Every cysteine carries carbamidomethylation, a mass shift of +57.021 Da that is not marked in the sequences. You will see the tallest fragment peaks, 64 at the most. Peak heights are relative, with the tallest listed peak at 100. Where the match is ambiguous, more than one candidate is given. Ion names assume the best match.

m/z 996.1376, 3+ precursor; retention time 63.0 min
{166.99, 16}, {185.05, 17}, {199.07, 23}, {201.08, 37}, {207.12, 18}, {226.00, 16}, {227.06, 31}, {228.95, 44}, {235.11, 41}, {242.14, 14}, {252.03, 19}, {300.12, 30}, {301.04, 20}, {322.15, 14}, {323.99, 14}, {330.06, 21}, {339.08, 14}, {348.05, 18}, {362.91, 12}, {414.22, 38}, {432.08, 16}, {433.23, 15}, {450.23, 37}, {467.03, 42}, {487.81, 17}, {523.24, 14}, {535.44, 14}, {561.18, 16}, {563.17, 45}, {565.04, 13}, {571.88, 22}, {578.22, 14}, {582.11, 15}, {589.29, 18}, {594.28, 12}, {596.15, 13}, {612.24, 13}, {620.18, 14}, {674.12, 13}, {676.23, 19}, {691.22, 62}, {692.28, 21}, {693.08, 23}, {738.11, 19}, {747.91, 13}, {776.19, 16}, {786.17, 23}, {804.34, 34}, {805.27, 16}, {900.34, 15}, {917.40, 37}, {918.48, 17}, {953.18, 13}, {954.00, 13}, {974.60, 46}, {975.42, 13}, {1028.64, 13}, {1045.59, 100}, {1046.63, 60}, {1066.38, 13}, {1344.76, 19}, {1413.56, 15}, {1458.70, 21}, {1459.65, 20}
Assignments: 582.11 (y5+); 227.06 (b2+); 589.29 (b5+); 676.23 (b6+); 339.08 (b6++); 804.34 (b7+); 917.40 (b8+); 974.60 (b9+); 487.81 (b9++); 1045.59 (b10+); 523.24 (b10++); 571.88 (b11++); 1344.76 (b13+); 1458.70 (b14+); 1413.56 (y11-H2O+); 900.34 (b8-NH3+); 199.07 (a2+); 805.27 (b7+ 13C); 918.48 (b8+ 13C); 975.42 (b9+ 13C); 1046.63 (b10+ 13C); 1459.65 (b14+ 13C)
Proposed sequence: ILQPHSQIGAPMANPSYLCYYHNSQP
Reliability: 0.90
Also possible: n/a
Explained intensity: 39%
Backbone bonds with an ion: 11 of 25
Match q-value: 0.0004
Taxon: Arabidopsis thaliana
Observed mass: 2985.391 Da
Residues whose order the peaks leave open: Q3-H5, M12-A13, P15-Y21, H22-P26

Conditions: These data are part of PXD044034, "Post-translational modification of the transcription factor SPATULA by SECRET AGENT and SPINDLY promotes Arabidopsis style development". Sample organism: Arabidopsis thaliana. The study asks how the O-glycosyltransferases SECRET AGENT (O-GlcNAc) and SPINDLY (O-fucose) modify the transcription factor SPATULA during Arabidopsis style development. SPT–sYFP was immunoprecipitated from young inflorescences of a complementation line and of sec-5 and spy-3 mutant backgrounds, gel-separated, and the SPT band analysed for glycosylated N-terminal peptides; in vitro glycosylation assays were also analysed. Recorded for this sample: material: inflorescence. The peptides result from digestion with trypsin. Setup: Orbitrap Fusion, HCD. The fragment scans are low resolution (about ±0.5 m/z).